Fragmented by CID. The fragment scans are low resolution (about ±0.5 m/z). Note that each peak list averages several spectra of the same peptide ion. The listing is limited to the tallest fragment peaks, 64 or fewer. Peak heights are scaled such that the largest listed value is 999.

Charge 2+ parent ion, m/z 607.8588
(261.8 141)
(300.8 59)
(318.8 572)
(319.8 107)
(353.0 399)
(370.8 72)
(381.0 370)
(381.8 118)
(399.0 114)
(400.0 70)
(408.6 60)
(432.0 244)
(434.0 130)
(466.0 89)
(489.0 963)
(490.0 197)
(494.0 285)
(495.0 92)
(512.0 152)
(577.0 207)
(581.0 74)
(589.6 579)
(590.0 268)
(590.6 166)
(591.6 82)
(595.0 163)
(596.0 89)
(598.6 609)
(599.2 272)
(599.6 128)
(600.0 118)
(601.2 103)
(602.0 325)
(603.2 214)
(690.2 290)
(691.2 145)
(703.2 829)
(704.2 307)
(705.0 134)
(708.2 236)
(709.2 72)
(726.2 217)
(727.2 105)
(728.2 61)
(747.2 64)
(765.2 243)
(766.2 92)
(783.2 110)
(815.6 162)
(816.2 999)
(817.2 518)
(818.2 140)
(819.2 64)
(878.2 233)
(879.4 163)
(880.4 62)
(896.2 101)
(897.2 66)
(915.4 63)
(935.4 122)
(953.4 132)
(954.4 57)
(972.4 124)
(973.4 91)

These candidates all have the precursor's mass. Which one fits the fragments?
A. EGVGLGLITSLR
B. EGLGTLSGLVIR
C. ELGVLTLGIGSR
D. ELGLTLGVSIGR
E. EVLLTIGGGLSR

(C)
Matched b and y ions by option: 1 for A, 1 for B, 16 for C, 4 for D and 8 for E.

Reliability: 0.99
Assigned peaks: y8 at 816.2, y5 at 489.0, y7 at 703.2, p-H2O²⁺ at 598.6, y3 at 318.8, y8 isotope at 817.2, b4-H2O at 381.0, y6 at 602.0, y7 isotope at 704.2, b5-H2O at 494.0, y4 at 432.0, b8-H2O at 765.2, b7-H2O at 708.2, b9-H2O at 878.2, b7 at 726.2, y5 isotope at 490.0, b5 at 512.0, y2 at 261.8, b10 at 953.4, y10 at 972.4, b10-H2O at 935.4, b4 at 399.0, b8 at 783.2, b7 isotope at 727.2, b9 at 896.2, b5-H2O isotope at 495.0, b8-H2O isotope at 766.2, y10 isotope at 973.4, b9 isotope at 897.2, y9 at 915.4, y8²⁺ at 408.6